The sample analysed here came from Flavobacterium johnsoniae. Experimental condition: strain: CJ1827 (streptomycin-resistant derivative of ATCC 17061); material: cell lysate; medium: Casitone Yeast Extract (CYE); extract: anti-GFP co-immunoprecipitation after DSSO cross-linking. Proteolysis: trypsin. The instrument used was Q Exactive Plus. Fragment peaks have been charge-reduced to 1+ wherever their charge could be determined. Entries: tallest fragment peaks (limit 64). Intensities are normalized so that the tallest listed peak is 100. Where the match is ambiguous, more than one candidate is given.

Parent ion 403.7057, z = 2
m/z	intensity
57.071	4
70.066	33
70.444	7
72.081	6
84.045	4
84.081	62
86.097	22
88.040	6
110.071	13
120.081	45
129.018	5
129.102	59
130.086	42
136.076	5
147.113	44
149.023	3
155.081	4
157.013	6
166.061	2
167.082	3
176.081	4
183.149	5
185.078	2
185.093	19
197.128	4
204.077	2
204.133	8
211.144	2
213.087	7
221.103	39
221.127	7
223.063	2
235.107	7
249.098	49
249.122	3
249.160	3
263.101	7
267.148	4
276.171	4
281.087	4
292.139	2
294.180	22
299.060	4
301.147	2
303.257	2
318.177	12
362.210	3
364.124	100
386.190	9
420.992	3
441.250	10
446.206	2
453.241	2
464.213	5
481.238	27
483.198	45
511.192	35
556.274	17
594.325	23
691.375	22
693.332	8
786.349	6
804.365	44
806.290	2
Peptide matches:
- DPLYNGK - high
Modified residues: none
Elemental formula: C36H55N9O12
Monoisotopic mass: 805.3970 Da
Mass error: -0.2 ppm
Backbone bonds with an ion: 6 of 6
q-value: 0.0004
Stretches of unproven order: none
What each peak is:
* 84.081 = immonium K-NH3
* 129.102 = y1-H2O
* 147.113 = y1
* 130.086 = y1-NH3
* 70.066 = immonium P
* 481.238 = y4
* 594.325 = y5
* 86.097 = immonium L/I
* 691.375 = y6
* 185.093 = a2
* 318.177 = y3
* 204.133 = y2
* 213.087 = b2
* 88.040 = a1
* 136.076 = immonium Y
* 464.213 = y4-NH3
* 301.147 = y3-NH3